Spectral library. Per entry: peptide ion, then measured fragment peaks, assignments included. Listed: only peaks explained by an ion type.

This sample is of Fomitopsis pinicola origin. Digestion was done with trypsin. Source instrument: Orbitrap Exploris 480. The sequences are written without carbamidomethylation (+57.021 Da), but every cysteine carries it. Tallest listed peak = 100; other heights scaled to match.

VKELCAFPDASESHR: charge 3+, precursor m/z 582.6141
	120.081: 100 "imm F"
	175.119: 38 "y1"
	399.212: 44 "y3"
	449.708: 49 "y8^2"
	615.289: 43 "y5"
	686.322: 54 "y6"
	701.374: 40 "b6"
	801.358: 31 "y7"
	898.401: 85 "y8"
Confidence: secure

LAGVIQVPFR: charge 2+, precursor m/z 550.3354
	120.081: 75 "imm F"
	157.134: 50 "a2"
	175.119: 54 "y1"
	185.129: 45 "b2"
	242.151: 56 "b3"
	419.240: 46 "y3"
	518.309: 36 "y4"
	646.369: 67 "y5"
	759.447: 100 "y6"
	858.514: 21 "y7"
	915.541: 74 "y8"
	986.583: 44 "y9"
Confidence: secure